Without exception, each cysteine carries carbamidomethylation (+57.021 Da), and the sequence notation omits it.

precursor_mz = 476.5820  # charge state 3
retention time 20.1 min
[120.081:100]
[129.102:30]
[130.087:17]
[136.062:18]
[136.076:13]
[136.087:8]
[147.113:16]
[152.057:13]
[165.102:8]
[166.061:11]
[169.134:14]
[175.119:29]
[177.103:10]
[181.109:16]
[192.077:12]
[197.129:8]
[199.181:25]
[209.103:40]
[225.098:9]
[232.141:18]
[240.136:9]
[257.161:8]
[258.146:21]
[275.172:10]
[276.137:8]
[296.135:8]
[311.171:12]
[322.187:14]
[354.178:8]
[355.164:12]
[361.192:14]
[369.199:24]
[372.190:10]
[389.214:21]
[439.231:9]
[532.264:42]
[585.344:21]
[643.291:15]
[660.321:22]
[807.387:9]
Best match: LLAHSSM[Oxidation]SPVNQK
Conf.: fairly confident, 90%
Modified residues: oxidation on M7; Explained intensity: 25%; Cleavages seen: 4 of 12; Protein's organism: Proteus mirabilis; Measured neutral mass: 1426.724 Da; Residues the ladder does not order: L1-S8, P9-V10
Assigned peaks:
[120.081:100] = ?
[129.102:30] = y_1-H2O
[130.087:17] = y_1-NH3
[136.062:18] = ?
[136.076:13] = ?
[136.087:8] = ?
[147.113:16] = y_1
[152.057:13] = ?
[165.102:8] = ?
[166.061:11] = ?
[169.134:14] = ?
[175.119:29] = ?
[177.103:10] = ?
[181.109:16] = ?
[192.077:12] = ?
[197.129:8] = ?
[199.181:25] = a_2
[209.103:40] = ?
[225.098:9] = ?
[232.141:18] = ?
[240.136:9] = ?
[257.161:8] = y_2-H2O
[258.146:21] = y_2-NH3
[275.172:10] = y_2
[276.137:8] = ?
[296.135:8] = ?
[311.171:12] = ?
[322.187:14] = ?
[354.178:8] = ?
[355.164:12] = ?
[361.192:14] = ?
[369.199:24] = ?
[372.190:10] = y_3-NH3
[389.214:21] = y_3
[439.231:9] = ?
[532.264:42] = ?
[585.344:21] = y_5
[643.291:15] = ?
[660.321:22] = ?
[807.387:9] = ?
Apparently also in the isolation window: SGFQYHGR, 2+, precursor 476.23. Ions: y_1 (175.119); y_2 (232.141); y_3 (369.199); y_4 (532.264); y_5 (660.321); y_6 (807.387)

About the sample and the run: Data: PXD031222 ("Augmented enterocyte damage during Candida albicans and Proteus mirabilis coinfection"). Species listed for the study: Candida albicans and Proteus mirabilis HI4320. Experimental condition: strain: HI4320; medium: KBM cell culture medium; treatment: none (unconditioned medium); time: 5 h. The proteins had been digested by trypsin. Spectra from Q Exactive HF.